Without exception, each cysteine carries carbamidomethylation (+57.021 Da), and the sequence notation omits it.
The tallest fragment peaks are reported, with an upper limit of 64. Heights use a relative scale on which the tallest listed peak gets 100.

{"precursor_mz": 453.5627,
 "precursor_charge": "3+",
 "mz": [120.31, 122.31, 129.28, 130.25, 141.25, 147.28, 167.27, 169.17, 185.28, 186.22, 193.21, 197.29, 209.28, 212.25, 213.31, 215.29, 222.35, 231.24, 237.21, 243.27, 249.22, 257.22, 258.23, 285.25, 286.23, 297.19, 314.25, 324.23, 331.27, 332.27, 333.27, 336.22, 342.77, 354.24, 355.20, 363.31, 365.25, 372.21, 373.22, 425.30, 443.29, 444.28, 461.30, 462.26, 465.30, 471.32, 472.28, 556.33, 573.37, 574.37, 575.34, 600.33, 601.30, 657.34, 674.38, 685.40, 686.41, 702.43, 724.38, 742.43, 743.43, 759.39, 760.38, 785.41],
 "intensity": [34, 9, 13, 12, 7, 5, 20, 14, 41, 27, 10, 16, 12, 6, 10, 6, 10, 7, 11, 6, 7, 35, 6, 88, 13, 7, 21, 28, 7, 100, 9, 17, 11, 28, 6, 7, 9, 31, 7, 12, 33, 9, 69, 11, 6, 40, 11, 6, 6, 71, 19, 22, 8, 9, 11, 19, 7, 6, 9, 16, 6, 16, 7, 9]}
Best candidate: HFSVEGQLEFR[+10.0083] (prob. 0.99)
Monoisotopic mass: 1357.6654 Da | Cleavages seen: 9 of 10 | Observed mass: 1357.666 Da | Residues whose order the peaks leave open: H1-F2
Ion assignments: 185.28 is y1 | 332.27 is y2 | 461.30 is y3 | 231.24 is y3^2 | 574.37 is y4 | 702.43 is y5 | 759.39 is y6 | 285.25 is b2 | 372.21 is b3 | 471.32 is b4 | 600.33 is b5 | 657.34 is b6 | 785.41 is b7 | 314.25 is y2-H2O | 556.33 is y4-H2O | 685.40 is y5-NH3 | 742.43 is y6-NH3 | 354.24 is b3-H2O | 257.22 is a2 | 443.29 is y3-H2O or a4 | 120.31 is imm F | 355.20 is b3-H2O+i | 373.22 is b3+i | 462.26 is y3+i | 472.28 is b4+i | 575.34 is y4+i | 601.30 is b5+i | 686.41 is y5-NH3+i | 743.43 is y6-NH3+i | 760.38 is y6+i

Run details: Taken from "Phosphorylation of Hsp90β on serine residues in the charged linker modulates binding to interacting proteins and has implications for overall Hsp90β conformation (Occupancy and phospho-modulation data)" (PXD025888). The sample is from Homo sapiens. The experiment used Orbitrap Fusion as its mass spectrometer. Low-resolution MS/MS; allow 0.5 m/z on fragment masses.